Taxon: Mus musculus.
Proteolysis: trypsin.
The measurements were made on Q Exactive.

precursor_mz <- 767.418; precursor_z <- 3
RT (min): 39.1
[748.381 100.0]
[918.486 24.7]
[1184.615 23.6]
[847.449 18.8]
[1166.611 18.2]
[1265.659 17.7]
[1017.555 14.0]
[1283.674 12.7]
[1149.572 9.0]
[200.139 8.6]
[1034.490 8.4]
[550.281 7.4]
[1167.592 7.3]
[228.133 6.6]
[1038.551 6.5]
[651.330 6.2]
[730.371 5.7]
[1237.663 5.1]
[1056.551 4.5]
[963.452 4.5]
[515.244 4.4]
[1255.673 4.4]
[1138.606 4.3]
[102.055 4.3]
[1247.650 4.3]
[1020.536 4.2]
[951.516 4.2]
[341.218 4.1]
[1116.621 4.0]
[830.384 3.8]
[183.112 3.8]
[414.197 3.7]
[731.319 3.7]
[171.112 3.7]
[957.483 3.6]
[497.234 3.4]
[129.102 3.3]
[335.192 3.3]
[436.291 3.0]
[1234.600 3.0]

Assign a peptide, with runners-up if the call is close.
QVLLKEEQSEVVAVPTSQTSK (0.99)

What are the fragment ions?
Imm-E = 102.055 | y1-H2O = 129.102 | internal VA = 171.112 | a2 = 200.139 | b2 = 228.133 | y3 = 335.192 | b3 = 341.218 | internal PTSQ = 414.197 | b4-H2O = 436.291 | internal KEEQ = 515.244 | y5 = 550.281 | y6 = 651.330 | y7-H2O = 730.371 | y7 = 748.381 | y8 = 847.449 | y9 = 918.486 | b8-NH3 = 951.516 | y10 = 1017.555 | b9-NH3 = 1038.551 | y11 = 1116.621 | b10-H2O = 1166.611 | b10-NH3 = 1167.592 | b10 = 1184.615 | b11-H2O = 1265.659 | b11 = 1283.674

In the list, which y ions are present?
y3, y5, y6, y7, y8, y9, y10 and y11.